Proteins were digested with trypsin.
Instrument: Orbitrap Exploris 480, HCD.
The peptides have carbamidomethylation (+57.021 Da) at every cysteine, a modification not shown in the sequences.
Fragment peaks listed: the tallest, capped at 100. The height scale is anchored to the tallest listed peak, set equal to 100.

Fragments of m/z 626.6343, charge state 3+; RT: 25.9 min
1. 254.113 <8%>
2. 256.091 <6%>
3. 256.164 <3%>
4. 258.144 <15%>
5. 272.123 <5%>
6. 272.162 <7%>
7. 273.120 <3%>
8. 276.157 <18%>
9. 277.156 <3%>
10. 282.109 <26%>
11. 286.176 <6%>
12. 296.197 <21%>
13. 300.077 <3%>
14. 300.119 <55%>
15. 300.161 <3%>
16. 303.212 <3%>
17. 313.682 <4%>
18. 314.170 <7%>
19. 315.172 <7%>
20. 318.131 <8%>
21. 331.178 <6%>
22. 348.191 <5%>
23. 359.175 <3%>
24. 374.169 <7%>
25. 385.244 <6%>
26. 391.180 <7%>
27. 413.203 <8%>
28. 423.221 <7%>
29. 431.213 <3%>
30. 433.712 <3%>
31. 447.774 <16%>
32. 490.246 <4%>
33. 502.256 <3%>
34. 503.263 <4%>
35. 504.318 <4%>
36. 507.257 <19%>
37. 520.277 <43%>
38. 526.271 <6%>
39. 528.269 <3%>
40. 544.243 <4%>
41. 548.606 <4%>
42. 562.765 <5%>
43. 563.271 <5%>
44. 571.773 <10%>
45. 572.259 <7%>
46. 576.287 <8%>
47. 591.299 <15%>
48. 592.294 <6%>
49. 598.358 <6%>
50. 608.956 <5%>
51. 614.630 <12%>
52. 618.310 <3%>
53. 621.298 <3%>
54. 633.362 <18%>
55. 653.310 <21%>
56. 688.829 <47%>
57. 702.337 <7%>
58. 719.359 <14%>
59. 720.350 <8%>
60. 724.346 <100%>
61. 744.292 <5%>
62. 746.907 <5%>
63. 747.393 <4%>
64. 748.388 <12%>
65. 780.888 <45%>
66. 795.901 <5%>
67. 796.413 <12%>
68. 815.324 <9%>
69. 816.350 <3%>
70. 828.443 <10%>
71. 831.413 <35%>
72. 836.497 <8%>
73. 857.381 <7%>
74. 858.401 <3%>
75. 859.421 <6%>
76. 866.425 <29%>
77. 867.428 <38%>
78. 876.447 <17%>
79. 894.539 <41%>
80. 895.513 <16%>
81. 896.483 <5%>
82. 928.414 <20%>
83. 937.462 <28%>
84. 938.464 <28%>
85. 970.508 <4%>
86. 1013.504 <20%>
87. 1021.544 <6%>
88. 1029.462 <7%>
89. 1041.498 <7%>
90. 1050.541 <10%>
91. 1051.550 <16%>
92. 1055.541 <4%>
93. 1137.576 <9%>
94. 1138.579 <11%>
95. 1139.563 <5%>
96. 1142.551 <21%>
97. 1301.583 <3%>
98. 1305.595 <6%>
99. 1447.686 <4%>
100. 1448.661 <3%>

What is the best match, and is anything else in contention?
  DTTLAAYEHQDLPFEK: 99%

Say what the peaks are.
LAA internal: 256.164
y(2)-H2O: 258.144
y(2): 276.157
TLA internal: 286.176
b(3)-H2O: 300.119
b(3): 318.131
PFE internal: 374.169
b(4)-H2O: 413.203
y(3): 423.221
b(4): 431.213
b(5): 502.256
y(8)²⁺: 507.257
y(4): 520.277
y(9)-NH3²⁺: 563.271
y(9)²⁺: 571.773
y(5): 633.362
y(10)²⁺: 653.310
y(11)²⁺: 688.829
y(12)²⁺: 724.346
y(6): 748.388
y(13)²⁺: 780.888
y(14)²⁺: 831.413
y(7)-NH3: 859.421
y(7): 876.447
y(8): 1013.504
y(9): 1142.551
y(12): 1447.686
Likely also present: LSLAFQTVDEK [z=2] - b(4) 385.244, y(3) 391.180, y(5) 591.299, y(6) 719.359, y(7) 866.425, y(8) 937.462, y(9) 1050.541, y(10) 1137.576